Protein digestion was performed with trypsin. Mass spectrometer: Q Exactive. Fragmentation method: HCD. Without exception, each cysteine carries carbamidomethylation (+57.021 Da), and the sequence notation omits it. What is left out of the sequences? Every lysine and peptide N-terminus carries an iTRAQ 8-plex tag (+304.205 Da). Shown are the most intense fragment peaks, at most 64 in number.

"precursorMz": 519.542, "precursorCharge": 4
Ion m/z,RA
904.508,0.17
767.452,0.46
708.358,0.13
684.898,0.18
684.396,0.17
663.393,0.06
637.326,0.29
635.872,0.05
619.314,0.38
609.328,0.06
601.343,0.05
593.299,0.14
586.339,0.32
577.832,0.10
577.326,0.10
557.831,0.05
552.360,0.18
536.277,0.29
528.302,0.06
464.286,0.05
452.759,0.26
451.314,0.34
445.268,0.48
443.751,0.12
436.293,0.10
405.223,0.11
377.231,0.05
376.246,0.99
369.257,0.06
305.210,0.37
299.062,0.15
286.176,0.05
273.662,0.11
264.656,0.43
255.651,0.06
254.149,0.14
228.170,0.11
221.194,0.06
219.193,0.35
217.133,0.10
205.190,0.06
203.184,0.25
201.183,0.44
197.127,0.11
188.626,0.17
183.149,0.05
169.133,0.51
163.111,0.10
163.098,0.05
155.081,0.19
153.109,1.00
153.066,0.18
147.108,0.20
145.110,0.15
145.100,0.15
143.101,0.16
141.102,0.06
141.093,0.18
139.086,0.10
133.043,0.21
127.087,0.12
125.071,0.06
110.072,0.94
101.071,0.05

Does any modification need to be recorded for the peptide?
None to report.

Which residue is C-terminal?
Lysine [K].

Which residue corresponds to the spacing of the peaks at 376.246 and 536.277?
Spacing 160.031 -> cysteine (C) with carbamidomethylation, residue mass 160.031.

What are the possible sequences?
ACTAPVGPLHSQTK - 0.99

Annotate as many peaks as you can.
451.314 (y1), 552.360 (y2), 767.452 (y4), 904.508 (y5), 452.759 (y5^2), 557.831 (y7^2), 586.339 (y8^2), 635.872 (y9^2), 684.396 (y10^2), 376.246 (b1), 536.277 (b2), 637.326 (b3), 708.358 (b4), 663.393 (y3-17), 443.751 (y5-18^2), 577.326 (y8-18^2), 577.832 (y8-17^2), 619.314 (b3-18), 609.328 (a3), 127.087 (int GP-28), 155.081 (int GP), 169.133 (int PV-28), 197.127 (int PV), 254.149 (int PVG), 405.223 (int GPLH), 464.286 (int PVGPL), 601.343 (int PVGPLH), 101.071 (imm(Q)), 110.072 (imm(H)), 133.043 (imm(C(cam))), 305.210 (whole tag), 684.898 (y10^2 13C)

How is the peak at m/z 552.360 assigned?
The peak at m/z 552.360 is the ion y2, which here means the last 2 residues (TK), charge 1+.